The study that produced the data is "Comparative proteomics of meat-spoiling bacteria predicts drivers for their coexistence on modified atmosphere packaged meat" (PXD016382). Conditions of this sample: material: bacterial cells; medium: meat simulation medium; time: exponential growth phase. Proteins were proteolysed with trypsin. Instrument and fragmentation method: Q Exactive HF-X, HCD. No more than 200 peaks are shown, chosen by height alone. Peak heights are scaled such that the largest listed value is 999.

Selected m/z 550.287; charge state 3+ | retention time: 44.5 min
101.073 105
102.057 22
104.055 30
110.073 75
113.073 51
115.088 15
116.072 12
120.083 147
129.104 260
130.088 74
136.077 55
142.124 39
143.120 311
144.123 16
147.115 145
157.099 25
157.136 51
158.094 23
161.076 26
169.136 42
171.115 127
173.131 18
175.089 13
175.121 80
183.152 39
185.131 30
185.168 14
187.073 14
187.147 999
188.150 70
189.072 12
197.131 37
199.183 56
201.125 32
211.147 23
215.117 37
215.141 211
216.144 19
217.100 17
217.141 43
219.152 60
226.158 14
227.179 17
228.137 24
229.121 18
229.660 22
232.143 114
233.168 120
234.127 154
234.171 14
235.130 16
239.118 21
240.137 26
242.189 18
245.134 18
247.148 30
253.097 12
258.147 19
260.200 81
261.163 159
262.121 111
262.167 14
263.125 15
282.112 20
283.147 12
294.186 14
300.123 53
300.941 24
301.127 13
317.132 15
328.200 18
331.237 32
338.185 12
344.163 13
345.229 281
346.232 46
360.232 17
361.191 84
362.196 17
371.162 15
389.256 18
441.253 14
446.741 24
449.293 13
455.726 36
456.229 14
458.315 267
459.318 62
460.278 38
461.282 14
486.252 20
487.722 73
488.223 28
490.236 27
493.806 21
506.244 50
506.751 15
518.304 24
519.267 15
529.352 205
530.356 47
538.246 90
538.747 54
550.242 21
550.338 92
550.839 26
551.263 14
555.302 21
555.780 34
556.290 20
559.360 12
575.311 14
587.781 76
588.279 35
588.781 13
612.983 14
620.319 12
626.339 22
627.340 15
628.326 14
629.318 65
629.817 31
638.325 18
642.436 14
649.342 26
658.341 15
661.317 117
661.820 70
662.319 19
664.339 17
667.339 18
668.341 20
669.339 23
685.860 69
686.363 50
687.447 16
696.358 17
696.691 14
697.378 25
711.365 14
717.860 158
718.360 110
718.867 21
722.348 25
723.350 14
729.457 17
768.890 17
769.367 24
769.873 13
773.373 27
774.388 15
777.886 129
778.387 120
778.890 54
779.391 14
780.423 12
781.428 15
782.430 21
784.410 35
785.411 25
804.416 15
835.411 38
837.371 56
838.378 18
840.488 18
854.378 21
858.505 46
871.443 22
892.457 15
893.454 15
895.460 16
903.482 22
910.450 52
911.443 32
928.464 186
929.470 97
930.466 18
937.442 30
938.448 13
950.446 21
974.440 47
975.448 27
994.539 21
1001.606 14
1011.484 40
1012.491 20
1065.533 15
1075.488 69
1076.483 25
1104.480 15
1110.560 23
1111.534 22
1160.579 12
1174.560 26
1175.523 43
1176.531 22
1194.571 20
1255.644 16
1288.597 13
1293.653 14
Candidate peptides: {"TIIFVTHDM[Oxidation]DEALK": "99%"}
PTMs: oxidation on M9; Elemental formula: C73H117N17O24S; Calculated monoisotopic mass: 1647.8178 Da; Cleavages seen: 12 of 13; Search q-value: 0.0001; Residues whose order the peaks leave open: T1-I2
Identified fragments:
ion	m/z
y(1)	147.115
y(2)	260.200
y(3)	331.237
y(4)	460.278
y(5)	575.311
y(6)	722.348
y(7)	837.371
y(8)	974.440
y(8)++	487.722
y(9)	1075.488
y(9)++	538.246
y(10)	1174.560
y(10)++	587.781
y(11)++	661.317
y(12)++	717.860
b(2)	215.141
y(1)-H2O	129.104
y(1)-NH3	130.088
y(2)-H2O	242.189
y(7)-CH4SO	773.373
y(8)-CH4SO++	455.726
y(9)-CH4SO	1011.484
y(9)-CH4SO++	506.244
y(10)-CH4SO	1110.560
y(10)-CH4SO++	555.780
y(11)-CH4SO++	629.318
y(12)-CH4SO++	685.860
b(2)-H2O	197.131
a(2)	187.147
internal-VTH	338.185
internal-IFV	360.232
internal-IFVT	461.282
Imm-E	102.057
Imm-M	104.055
Imm-H	110.073
Imm-F	120.083
a(2) isotope	188.150
b(2) isotope	216.144
y(8)-CH4SO++ isotope	456.229
y(8)++ isotope	488.223
y(9)++ isotope	538.747
y(10)++ isotope	588.279
y(10)++ 2nd isotope	588.781
y(11)-CH4SO++ isotope	629.817
y(11)++ isotope	661.820
y(11)++ 2nd isotope	662.319
y(12)-CH4SO++ isotope	686.363
y(12)++ isotope	718.360
y(12)++ 2nd isotope	718.867
y(6) isotope	723.350
y(7) isotope	838.378
y(8) isotope	975.448
y(9)-CH4SO isotope	1012.491
y(9) isotope	1076.483
Probable second peptide in the scan: NFVEKPKPEDAPSDLAIIGR (4+), giving y(1) 175.121, y(2) 232.143, b(2) 262.121, y(3) 345.229, b(3) 361.191, y(4) 458.315, b(4) 490.236, y(5) 529.352, y(6) 642.436, b(11) 1255.644